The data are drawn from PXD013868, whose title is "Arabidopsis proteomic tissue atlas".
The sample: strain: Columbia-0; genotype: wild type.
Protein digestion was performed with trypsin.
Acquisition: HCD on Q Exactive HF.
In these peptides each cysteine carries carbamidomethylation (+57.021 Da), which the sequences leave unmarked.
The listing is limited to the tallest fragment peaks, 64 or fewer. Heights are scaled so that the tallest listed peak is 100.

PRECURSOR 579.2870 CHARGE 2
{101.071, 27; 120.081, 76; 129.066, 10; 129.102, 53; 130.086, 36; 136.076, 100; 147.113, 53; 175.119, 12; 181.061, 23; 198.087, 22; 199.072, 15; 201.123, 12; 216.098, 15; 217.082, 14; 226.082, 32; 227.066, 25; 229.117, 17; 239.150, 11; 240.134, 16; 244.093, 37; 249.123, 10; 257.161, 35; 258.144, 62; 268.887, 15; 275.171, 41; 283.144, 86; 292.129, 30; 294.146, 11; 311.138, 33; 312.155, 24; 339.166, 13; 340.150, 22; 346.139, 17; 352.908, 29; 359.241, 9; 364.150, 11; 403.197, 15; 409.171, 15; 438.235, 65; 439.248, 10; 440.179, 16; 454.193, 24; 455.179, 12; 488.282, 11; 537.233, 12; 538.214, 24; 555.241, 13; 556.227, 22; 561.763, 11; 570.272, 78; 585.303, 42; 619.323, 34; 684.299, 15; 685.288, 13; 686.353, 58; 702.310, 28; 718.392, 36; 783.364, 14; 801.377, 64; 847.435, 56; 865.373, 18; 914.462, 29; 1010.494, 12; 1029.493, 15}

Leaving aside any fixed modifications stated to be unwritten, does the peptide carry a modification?
No modifications to list.

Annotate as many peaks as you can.
Y immonium 136.076
a(2) 283.144
F immonium 120.081
y(7) 847.435
y(6) 718.392
y(5) 619.323
b(2) 311.138
b(3) 440.179
y(1) 175.119
y(8) 1010.494
y(4) 488.282
y(3) 359.241

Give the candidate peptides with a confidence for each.
FYEVMEIAR (confidence 0.99)

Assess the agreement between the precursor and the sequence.
The calculated m/z is 579.2866, so the error is +0.7 ppm.